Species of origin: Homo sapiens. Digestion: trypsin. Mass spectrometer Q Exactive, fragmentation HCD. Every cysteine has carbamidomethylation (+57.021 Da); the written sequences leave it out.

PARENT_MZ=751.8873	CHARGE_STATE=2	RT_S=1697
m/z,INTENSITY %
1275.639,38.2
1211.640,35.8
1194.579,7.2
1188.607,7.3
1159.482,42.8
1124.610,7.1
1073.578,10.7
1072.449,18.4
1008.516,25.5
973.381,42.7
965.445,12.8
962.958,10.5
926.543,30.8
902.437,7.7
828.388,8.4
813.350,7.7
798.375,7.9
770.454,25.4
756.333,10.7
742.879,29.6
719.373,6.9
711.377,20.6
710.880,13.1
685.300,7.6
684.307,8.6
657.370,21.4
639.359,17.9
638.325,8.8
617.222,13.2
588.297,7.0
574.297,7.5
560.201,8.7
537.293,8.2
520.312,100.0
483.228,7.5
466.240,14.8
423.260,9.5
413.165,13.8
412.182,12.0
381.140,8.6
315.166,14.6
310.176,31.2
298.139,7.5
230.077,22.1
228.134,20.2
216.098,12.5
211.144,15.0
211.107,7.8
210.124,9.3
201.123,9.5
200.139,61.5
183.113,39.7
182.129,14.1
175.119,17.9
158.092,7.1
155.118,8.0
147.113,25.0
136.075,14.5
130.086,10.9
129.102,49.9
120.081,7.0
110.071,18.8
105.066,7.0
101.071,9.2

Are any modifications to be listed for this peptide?
Yes, report oxidation on M5.

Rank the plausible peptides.
  QVSDM[Oxidation]GVIHPLYK, probability 0.99

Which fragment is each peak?
mz,ion
101.071,a1+
110.071,immonium H
129.102,y1-H2O+
130.086,y1-NH3+
136.075,immonium Y
147.113,y1+
200.139,a2+
210.124,b2-H2O+
211.107,b2-NH3+
211.144,PL internal
228.134,b2+
298.139,b3-NH3+
310.176,y2+
315.166,b3+
412.182,b4-H2O+
413.165,b4-NH3+
423.260,y3+
483.228,b9-H2O++
520.312,y4+
537.293,y9++
560.201,b5-NH3+
588.297,b11-H2O++
617.222,b6-NH3+
638.325,y11++
657.370,y5+
742.879,p-H2O++
770.454,y6+
828.388,b8-H2O+
926.543,y8+
965.445,b9-H2O+
1073.578,y9+
1124.610,y10-CH4SO+
1188.607,y10+
1211.640,y11-CH4SO+
1275.639,y11+